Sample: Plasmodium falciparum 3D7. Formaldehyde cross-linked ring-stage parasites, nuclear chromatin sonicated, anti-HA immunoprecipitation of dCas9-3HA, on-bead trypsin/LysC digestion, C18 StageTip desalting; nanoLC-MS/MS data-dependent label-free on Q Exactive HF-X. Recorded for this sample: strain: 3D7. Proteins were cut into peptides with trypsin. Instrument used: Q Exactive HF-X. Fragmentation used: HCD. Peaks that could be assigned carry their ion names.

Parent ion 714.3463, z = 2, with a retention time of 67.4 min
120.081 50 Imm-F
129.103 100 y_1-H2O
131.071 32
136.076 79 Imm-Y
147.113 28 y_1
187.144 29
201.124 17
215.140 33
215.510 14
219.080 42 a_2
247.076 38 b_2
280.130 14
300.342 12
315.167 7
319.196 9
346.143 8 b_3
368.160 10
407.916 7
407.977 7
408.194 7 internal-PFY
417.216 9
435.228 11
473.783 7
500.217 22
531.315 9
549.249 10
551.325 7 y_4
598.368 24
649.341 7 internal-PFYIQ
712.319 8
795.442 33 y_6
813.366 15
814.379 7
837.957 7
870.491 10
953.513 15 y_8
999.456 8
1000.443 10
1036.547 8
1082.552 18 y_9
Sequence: DMVESAPFYIQK (confidence 99%)
Mods: none; Chemical formula: C65H98N14O20S; Calculated monoisotopic mass: 1426.6803 Da; Cleavages seen: 6 of 11; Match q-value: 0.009; From protein: Ribosomal protein L12, mitochondrial, putative (PF3D7_0212200, O96202); Protein positions: 220-231; Species: Plasmodium falciparum; Order not fixed by the main ion series: D1-M2, S5-A6, P7-F8, Y9-Q11